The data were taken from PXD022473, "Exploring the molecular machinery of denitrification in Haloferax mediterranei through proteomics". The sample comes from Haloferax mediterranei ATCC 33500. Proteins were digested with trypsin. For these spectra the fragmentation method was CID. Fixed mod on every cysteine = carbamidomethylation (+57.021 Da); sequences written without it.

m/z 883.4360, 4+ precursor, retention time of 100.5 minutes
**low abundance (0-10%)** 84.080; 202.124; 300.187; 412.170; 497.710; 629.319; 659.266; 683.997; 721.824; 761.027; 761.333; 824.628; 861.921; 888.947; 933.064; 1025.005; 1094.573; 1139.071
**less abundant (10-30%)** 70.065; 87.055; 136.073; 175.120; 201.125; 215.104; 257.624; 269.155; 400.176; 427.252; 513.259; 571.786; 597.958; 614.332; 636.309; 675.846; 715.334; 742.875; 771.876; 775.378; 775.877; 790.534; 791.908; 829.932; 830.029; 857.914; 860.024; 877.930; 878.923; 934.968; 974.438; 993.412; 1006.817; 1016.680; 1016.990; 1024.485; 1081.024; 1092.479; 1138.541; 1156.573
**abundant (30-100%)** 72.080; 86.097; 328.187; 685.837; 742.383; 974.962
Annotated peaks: 70.065 -> imm. P; 72.080 -> imm. V; 86.097 -> imm. L/I; 87.055 -> imm. N; 136.073 -> imm. Y; 175.120 -> y1; 201.125 -> int. IS; 215.104 -> b2; 300.187 -> a3; 328.187 -> b3; 427.252 -> b4; 513.259 -> y5; 571.786 -> b11++; 685.837 -> b13++; 715.334 -> y7; 742.383 -> b14++; 775.378 -> y15++; 775.877 -> y15++ iso1; 791.908 -> b15++; 877.930 -> b17++; 878.923 -> p-H2O++++; 888.947 -> y17++; 934.968 -> b18++; 974.962 -> y19++; 993.412 -> y9; 1006.817 -> b29+++; 1024.485 -> y20++; 1081.024 -> y21++; 1092.479 -> y10; 1138.541 -> y22++
Best candidate: VDIVSPHADHAIDLVGDNISGLTVVYDAMHGSGR
Match probability: 0.90
Elemental formula: C152H240N44O51S | Bond coverage: 16 of 33 | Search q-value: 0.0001 | From protein: Phosphoglucomutase (pmm, I3R131) | Protein positions: 149-182 | Observed mass: 3529.715 Da | Residues whose order the peaks leave open: V1-D2, S5-A11, G16-D17, S20-V24, Y26-D27, A28-M29, H30-G33